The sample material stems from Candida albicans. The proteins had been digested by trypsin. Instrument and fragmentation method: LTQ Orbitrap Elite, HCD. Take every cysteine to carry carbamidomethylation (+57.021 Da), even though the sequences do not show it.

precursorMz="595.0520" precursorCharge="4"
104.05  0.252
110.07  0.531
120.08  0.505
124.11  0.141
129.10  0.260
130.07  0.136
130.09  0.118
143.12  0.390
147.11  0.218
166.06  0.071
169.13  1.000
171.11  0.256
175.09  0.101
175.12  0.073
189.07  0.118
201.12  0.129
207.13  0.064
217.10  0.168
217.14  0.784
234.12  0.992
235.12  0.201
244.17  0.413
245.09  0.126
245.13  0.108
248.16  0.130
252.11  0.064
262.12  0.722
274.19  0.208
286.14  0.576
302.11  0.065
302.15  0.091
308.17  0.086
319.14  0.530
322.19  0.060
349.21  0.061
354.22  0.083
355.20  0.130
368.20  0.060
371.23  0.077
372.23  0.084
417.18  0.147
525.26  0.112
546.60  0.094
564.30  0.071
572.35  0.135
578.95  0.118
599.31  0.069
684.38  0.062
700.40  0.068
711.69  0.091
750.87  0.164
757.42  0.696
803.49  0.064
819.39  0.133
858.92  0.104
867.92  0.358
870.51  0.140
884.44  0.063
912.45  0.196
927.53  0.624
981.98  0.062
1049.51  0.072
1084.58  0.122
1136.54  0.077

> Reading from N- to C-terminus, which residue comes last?
K = lysine.

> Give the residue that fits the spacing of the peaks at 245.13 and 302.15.
Gap of 57.02 observed, consistent with residue mass 57.02 for glycine (G).

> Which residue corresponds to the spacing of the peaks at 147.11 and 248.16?
gap=101.05; residue=threonine (T); residue mass=101.05

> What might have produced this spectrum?
IMGLDLPHGGHLSHGYQTNTTK, probability 0.99

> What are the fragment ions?
a2 217.14; int(GLD) 286.14; imm. H 110.07; y16++ 867.92; y1-H2O 129.10; imm. M 104.05; y1 147.11; y8 912.45; y14++ 750.87; int(MGLD) 417.18; y15++ 819.39; y2 248.16; y1-NH3 130.09; y16+++ 578.95; y9++ 525.26; b2 245.13; y16-H2O++ 858.92; y15+++ 546.60; y20+++ 711.69; b3 302.15; int(GHL) 308.17; y10 1136.54; y9 1049.51; y5 564.30; int(PHGGHL) 599.31; int(HGG) 252.11; y18++ 981.98; y3 349.21